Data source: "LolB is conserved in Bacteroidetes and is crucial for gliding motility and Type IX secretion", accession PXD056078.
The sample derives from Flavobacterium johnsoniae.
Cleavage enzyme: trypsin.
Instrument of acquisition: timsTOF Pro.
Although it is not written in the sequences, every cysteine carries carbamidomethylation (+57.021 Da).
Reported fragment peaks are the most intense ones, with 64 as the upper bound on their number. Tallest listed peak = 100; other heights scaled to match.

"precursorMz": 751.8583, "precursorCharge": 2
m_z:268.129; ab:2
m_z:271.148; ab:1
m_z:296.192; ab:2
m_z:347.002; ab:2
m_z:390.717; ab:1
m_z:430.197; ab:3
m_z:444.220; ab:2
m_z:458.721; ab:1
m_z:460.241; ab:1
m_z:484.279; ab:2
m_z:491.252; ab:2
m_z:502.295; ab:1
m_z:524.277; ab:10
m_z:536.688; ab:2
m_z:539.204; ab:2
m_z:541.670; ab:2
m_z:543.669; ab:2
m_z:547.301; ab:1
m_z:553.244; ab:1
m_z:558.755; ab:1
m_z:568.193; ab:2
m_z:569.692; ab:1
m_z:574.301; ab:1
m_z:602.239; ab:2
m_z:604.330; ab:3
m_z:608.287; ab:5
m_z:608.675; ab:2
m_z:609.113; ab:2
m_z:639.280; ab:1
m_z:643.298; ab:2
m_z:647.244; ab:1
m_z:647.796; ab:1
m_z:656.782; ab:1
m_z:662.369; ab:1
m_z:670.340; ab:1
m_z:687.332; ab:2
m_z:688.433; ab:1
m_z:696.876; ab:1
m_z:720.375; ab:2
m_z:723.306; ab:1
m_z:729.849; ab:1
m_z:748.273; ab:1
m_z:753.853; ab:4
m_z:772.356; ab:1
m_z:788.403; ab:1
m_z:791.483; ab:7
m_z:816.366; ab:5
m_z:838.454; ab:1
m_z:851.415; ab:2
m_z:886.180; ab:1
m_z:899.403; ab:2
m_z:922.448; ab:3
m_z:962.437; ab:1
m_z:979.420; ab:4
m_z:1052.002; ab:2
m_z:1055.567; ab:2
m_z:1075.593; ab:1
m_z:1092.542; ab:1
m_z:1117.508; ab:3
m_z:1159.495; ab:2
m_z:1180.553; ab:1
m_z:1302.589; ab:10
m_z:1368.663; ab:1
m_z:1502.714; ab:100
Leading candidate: TVSVHYEGSLEN(-nh3)GK
How sure: 30%
Other candidates: none in contention
Peak labels: 430.197 is y4, 524.277 is b5, 558.755 is y10^2, 608.287 is y11^2, 643.298 is y12-17^2, 687.332 is y7, 816.366 is y8, 979.420 is y9, 1302.589 is y12, 1502.714 is precursor